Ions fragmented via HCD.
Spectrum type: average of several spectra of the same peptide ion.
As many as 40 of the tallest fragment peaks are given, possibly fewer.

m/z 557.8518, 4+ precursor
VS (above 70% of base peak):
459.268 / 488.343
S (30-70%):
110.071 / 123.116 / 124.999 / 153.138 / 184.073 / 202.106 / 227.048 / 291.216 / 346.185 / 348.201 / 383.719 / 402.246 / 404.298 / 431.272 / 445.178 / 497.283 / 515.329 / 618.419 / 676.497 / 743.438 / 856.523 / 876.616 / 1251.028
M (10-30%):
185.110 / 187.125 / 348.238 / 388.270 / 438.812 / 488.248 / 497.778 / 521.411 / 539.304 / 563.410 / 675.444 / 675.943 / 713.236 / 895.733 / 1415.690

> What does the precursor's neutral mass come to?
2227.378 Da, which is the difference m/z − 1.00728 multiplied by 4.

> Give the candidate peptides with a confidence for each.
1. [+144.1021]-SNIVHAINFLVSLLK[+144.1021]K[+144.1021] - 0.99

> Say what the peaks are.
110.071: H immonium; 291.216: y1; 346.185: b2; 348.201: b5++; 383.719: b6++; 431.272: a3; 438.812: y5++; 459.268: b3; 488.343: y6++; 497.283: b8++; 497.778: b8++ isotope; 563.410: y2; 618.419: y8++; 675.444: y9++; 675.943: y9++ isotope; 676.497: y3; 876.616: y5

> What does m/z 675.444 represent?
The signal at m/z 675.444 corresponds to y9++, namely the last 9 residues (NFLVSLLKK), charge 2+.

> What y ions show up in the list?
y1, y2, y3, y5, y6, y8 and y9.

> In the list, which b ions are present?
b2, b3, b5, b6 and b8.